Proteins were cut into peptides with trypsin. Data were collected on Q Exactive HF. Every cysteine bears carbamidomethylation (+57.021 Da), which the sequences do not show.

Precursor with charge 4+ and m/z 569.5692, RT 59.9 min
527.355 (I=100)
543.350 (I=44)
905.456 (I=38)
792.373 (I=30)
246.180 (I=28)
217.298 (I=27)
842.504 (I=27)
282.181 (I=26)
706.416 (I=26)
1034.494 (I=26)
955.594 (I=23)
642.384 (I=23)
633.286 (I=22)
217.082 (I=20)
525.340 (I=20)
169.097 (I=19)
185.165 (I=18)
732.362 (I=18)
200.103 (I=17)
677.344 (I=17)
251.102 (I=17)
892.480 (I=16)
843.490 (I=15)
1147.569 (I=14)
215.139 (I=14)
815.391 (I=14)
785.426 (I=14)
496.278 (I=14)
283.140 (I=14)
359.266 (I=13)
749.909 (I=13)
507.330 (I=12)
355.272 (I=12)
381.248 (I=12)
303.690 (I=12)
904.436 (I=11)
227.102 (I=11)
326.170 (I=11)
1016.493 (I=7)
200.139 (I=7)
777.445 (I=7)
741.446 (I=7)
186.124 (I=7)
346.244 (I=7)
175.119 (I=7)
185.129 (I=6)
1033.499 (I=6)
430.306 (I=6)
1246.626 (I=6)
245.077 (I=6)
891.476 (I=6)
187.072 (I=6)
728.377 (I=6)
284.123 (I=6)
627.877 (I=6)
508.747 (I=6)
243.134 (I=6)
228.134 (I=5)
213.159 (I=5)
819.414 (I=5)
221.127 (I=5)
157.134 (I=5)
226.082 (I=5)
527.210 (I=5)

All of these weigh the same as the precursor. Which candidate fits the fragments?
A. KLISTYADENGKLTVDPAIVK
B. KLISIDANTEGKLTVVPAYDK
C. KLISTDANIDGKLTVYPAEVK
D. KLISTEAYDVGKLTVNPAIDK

Option A. b and y ions with a match: 16 for A, 3 for B, 3 for C and 3 for D.

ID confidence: near certain
Peak identities: y2 = 246.180, y3 = 359.266, y4 = 430.306, y5 = 527.355, y6 = 642.384, y7 = 741.446, y8 = 842.504, y9 = 955.594, y12^2 = 627.877, y14^2 = 749.909, y15^2 = 785.426, b3 = 355.272, b5 = 543.350, b6 = 706.416, b7 = 777.445, b8 = 892.480, b5-18 = 525.340, int(PAI) = 282.181, int(DPA) = 284.123, int(PAIV) = 381.248